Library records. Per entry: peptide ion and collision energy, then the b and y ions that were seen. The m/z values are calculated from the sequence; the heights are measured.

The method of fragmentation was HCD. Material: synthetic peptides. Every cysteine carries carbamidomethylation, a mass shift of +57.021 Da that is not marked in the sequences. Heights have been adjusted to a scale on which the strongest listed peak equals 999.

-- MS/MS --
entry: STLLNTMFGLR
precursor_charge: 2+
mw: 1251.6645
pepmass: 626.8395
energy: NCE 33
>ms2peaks
m/z 175.119 intensiteit 118 (y1)
m/z 189.087 intensiteit 167 (b2)
m/z 288.203 intensiteit 28 (y2)
m/z 302.171 intensiteit 153 (b3)
m/z 345.224 intensiteit 93 (y3)
m/z 415.255 intensiteit 28 (b4)
m/z 492.293 intensiteit 164 (y4)
m/z 623.333 intensiteit 168 (y5)
m/z 724.381 intensiteit 289 (y6)
m/z 838.424 intensiteit 999 (y7)
m/z 951.508 intensiteit 688 (y8)
m/z 1064.592 intensiteit 237 (y9)

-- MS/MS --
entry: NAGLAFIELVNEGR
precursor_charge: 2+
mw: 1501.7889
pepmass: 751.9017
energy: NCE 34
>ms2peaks
m/z 175.119 intensiteit 197 (y1)
m/z 186.087 intensiteit 720 (b2)
m/z 232.140 intensiteit 137 (y2)
m/z 243.109 intensiteit 590 (b3)
m/z 356.193 intensiteit 176 (b4)
m/z 361.183 intensiteit 60 (y3)
m/z 427.230 intensiteit 84 (b5)
m/z 475.226 intensiteit 155 (y4)
m/z 574.294 intensiteit 213 (y5)
m/z 574.298 intensiteit 213 (b6)
m/z 687.378 intensiteit 371 (y6)
m/z 687.382 intensiteit 371 (b7)
m/z 816.421 intensiteit 611 (y7)
m/z 816.425 intensiteit 611 (b8)
m/z 929.505 intensiteit 650 (y8)
m/z 929.509 intensiteit 650 (b9)
m/z 1076.573 intensiteit 896 (y9)
m/z 1147.611 intensiteit 999 (y10)
m/z 1260.695 intensiteit 120 (y11)
m/z 1317.716 intensiteit 263 (y12)

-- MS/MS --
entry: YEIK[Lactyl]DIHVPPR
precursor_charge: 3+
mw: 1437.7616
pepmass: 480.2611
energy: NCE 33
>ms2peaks
m/z 175.119 intensiteit 350 (y1)
m/z 272.172 intensiteit 79 (y2)
m/z 293.113 intensiteit 195 (b2)
m/z 303.180 intensiteit 106 (y5++)
m/z 359.722 intensiteit 59 (y6++)
m/z 369.224 intensiteit 999 (y3)
m/z 417.235 intensiteit 45 (y7++)
m/z 468.293 intensiteit 345 (y4)
m/z 517.293 intensiteit 182 (y8++)
m/z 573.835 intensiteit 83 (y9++)
m/z 605.352 intensiteit 242 (y5)
m/z 638.356 intensiteit 38 (y10++)
m/z 718.436 intensiteit 100 (y6)
m/z 721.340 intensiteit 66 (b5)
m/z 833.463 intensiteit 262 (y7)
m/z 1033.579 intensiteit 106 (y8)

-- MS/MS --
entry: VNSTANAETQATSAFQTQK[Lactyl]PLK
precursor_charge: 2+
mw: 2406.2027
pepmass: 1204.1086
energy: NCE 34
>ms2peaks
m/z 147.113 intensiteit 158 (y1)
m/z 214.119 intensiteit 259 (b2)
m/z 260.197 intensiteit 129 (y2)
m/z 357.250 intensiteit 999 (y3)
m/z 473.235 intensiteit 97 (b5)
m/z 557.366 intensiteit 453 (y4)
m/z 658.315 intensiteit 145 (b7)
m/z 786.472 intensiteit 400 (y6)
m/z 787.358 intensiteit 145 (b8)
m/z 914.531 intensiteit 270 (y7)
m/z 1061.599 intensiteit 370 (y8)
m/z 1132.636 intensiteit 280 (y9)
m/z 1219.668 intensiteit 464 (y10)
m/z 1320.716 intensiteit 494 (y11)
m/z 1391.753 intensiteit 408 (y12)
m/z 1519.812 intensiteit 177 (y13)
m/z 1620.859 intensiteit 268 (y14)
m/z 1749.902 intensiteit 215 (y15)

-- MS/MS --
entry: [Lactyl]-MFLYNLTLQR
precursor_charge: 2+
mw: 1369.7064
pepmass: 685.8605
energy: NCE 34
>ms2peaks
m/z 175.119 intensiteit 175 (y1)
m/z 204.069 intensiteit 123 (b1)
m/z 303.178 intensiteit 124 (y2)
m/z 351.137 intensiteit 859 (b2)
m/z 416.262 intensiteit 152 (y3)
m/z 464.221 intensiteit 211 (b3)
m/z 517.309 intensiteit 352 (y4)
m/z 627.285 intensiteit 28 (b4)
m/z 630.393 intensiteit 201 (y5)
m/z 741.328 intensiteit 5 (b5)
m/z 744.436 intensiteit 654 (y6)
m/z 854.412 intensiteit 17 (b6)
m/z 907.500 intensiteit 999 (y7)
m/z 1020.584 intensiteit 287 (y8)
m/z 1167.652 intensiteit 78 (y9)

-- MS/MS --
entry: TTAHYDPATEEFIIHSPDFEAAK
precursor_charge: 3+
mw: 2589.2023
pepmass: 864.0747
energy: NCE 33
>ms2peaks
m/z 147.113 intensiteit 910 (y1)
m/z 203.103 intensiteit 168 (b2)
m/z 218.150 intensiteit 283 (y2)
m/z 411.199 intensiteit 379 (b4)
m/z 544.238 intensiteit 346 (b10++)
m/z 565.298 intensiteit 430 (y5)
m/z 574.262 intensiteit 131 (b5)
m/z 689.289 intensiteit 339 (b6)
m/z 777.378 intensiteit 630 (y7)
m/z 857.379 intensiteit 227 (b8)
m/z 864.410 intensiteit 999 (y8)
m/z 1001.469 intensiteit 334 (y9)
m/z 1090.513 intensiteit 197 (y19++)
m/z 1114.553 intensiteit 217 (y10)
m/z 1194.561 intensiteit 423 (y21++)
m/z 1476.664 intensiteit 150 (b13)

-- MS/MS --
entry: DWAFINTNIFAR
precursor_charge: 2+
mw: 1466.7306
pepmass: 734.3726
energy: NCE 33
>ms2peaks
m/z 175.119 intensiteit 136 (y1)
m/z 246.156 intensiteit 60 (y2)
m/z 302.114 intensiteit 951 (b2)
m/z 373.151 intensiteit 738 (b3)
m/z 393.224 intensiteit 146 (y3)
m/z 506.309 intensiteit 62 (y4)
m/z 520.219 intensiteit 96 (b4)
m/z 620.352 intensiteit 127 (y5)
m/z 633.303 intensiteit 9 (b5)
m/z 721.399 intensiteit 217 (y6)
m/z 835.442 intensiteit 999 (y7)
m/z 948.526 intensiteit 905 (y8)
m/z 1095.595 intensiteit 848 (y9)
m/z 1166.632 intensiteit 597 (y10)

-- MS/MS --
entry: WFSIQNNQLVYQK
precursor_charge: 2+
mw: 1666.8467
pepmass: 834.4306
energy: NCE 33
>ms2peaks
m/z 147.113 intensiteit 999 (y1)
m/z 275.171 intensiteit 270 (y2)
m/z 334.155 intensiteit 409 (b2)
m/z 421.187 intensiteit 354 (b3)
m/z 438.235 intensiteit 831 (y3)
m/z 534.271 intensiteit 220 (b4)
m/z 537.303 intensiteit 327 (y4)
m/z 650.387 intensiteit 174 (y5)
m/z 1006.532 intensiteit 266 (y8)
m/z 1134.590 intensiteit 319 (y9)
m/z 1393.690 intensiteit 200 (b11)

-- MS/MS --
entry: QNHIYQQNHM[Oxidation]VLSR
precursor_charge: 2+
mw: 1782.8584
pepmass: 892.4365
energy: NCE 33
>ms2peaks
m/z 175.119 intensiteit 380 (y1)
m/z 380.168 intensiteit 999 (b3)
m/z 771.386 intensiteit 349 (y12++)
m/z 1128.558 intensiteit 584 (y9)
m/z 1291.621 intensiteit 772 (y10)

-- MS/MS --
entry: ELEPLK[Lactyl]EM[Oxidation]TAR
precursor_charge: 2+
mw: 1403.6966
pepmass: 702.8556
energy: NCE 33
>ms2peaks
m/z 175.119 intensiteit 286 (y1)
m/z 243.134 intensiteit 850 (b2)
m/z 246.156 intensiteit 72 (y2)
m/z 347.204 intensiteit 106 (y3)
m/z 372.177 intensiteit 51 (b3)
m/z 412.203 intensiteit 52 (y6++)
m/z 456.240 intensiteit 27 (b7++)
m/z 468.745 intensiteit 88 (y7++)
m/z 494.239 intensiteit 130 (y4)
m/z 517.271 intensiteit 999 (y8++)
m/z 581.792 intensiteit 31 (y9++)
m/z 623.282 intensiteit 465 (y5)
m/z 823.398 intensiteit 512 (y6)
m/z 936.482 intensiteit 194 (y7)
m/z 1033.535 intensiteit 985 (y8)
m/z 1162.577 intensiteit 161 (y9)

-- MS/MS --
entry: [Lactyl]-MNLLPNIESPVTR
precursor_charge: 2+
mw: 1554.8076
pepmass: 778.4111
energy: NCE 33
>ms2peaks
m/z 175.119 intensiteit 41 (y1)
m/z 276.167 intensiteit 7 (y2)
m/z 472.288 intensiteit 33 (y4)
m/z 506.775 intensiteit 32 (y9++)
m/z 559.320 intensiteit 74 (y5)
m/z 563.317 intensiteit 8 (y10++)
m/z 688.362 intensiteit 49 (y6)
m/z 801.446 intensiteit 20 (y7)
m/z 915.489 intensiteit 29 (y8)
m/z 1012.542 intensiteit 999 (y9)
m/z 1125.626 intensiteit 139 (y10)
m/z 1238.710 intensiteit 9 (y11)
m/z 1352.753 intensiteit 15 (y12)

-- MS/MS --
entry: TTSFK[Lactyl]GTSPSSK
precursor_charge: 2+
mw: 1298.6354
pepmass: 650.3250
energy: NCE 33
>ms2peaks
m/z 147.113 intensiteit 384 (y1)
m/z 203.103 intensiteit 202 (b2)
m/z 234.145 intensiteit 99 (y2)
m/z 290.135 intensiteit 42 (b3)
m/z 321.177 intensiteit 52 (y3)
m/z 418.230 intensiteit 487 (y4)
m/z 432.227 intensiteit 177 (y8++)
m/z 490.240 intensiteit 129 (b9++)
m/z 505.262 intensiteit 178 (y5)
m/z 549.277 intensiteit 48 (y10++)
m/z 606.309 intensiteit 83 (y6)
m/z 663.331 intensiteit 999 (y7)
m/z 863.447 intensiteit 546 (y8)
m/z 979.473 intensiteit 59 (b9)
m/z 1010.515 intensiteit 210 (y9)
m/z 1097.547 intensiteit 376 (y10)

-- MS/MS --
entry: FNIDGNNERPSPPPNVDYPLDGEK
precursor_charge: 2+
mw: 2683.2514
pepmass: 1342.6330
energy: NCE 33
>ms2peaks
m/z 147.113 intensiteit 196 (y1)
m/z 262.119 intensiteit 260 (b2)
m/z 333.177 intensiteit 825 (y3)
m/z 448.204 intensiteit 333 (y4)
m/z 658.341 intensiteit 999 (y6)
m/z 821.404 intensiteit 479 (y7)
m/z 1060.481 intensiteit 189 (b9)
m/z 1098.022 intensiteit 111 (y20++)
m/z 1244.565 intensiteit 139 (b11)
m/z 1246.595 intensiteit 128 (y11)
m/z 1343.648 intensiteit 917 (y12)
m/z 1440.701 intensiteit 161 (y13)
m/z 1863.862 intensiteit 183 (b17)

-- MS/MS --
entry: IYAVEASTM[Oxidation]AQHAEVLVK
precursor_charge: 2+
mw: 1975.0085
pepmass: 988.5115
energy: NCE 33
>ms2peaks
m/z 147.113 intensiteit 242 (y1)
m/z 246.181 intensiteit 210 (y2)
m/z 277.155 intensiteit 776 (b2)
m/z 348.192 intensiteit 999 (b3)
m/z 359.265 intensiteit 132 (y3)
m/z 447.260 intensiteit 109 (b4)
m/z 458.334 intensiteit 106 (y4)
m/z 576.303 intensiteit 59 (b5)
m/z 647.340 intensiteit 43 (b6)
m/z 658.413 intensiteit 131 (y6)
m/z 665.345 intensiteit 78 (y12++)
m/z 700.864 intensiteit 74 (y13++)
m/z 759.848 intensiteit 64 (b14++)
m/z 795.472 intensiteit 204 (y7)
m/z 809.383 intensiteit 47 (b15++)
m/z 814.919 intensiteit 57 (y15++)
m/z 994.568 intensiteit 150 (y9)
m/z 1141.603 intensiteit 80 (y10)
m/z 1242.651 intensiteit 78 (y11)
m/z 1329.683 intensiteit 177 (y12)
m/z 1389.647 intensiteit 52 (b13)
m/z 1400.720 intensiteit 162 (y13)
m/z 1518.689 intensiteit 85 (b14)
m/z 1529.763 intensiteit 190 (y14)
m/z 1699.868 intensiteit 58 (y16)
m/z 1730.842 intensiteit 57 (b16)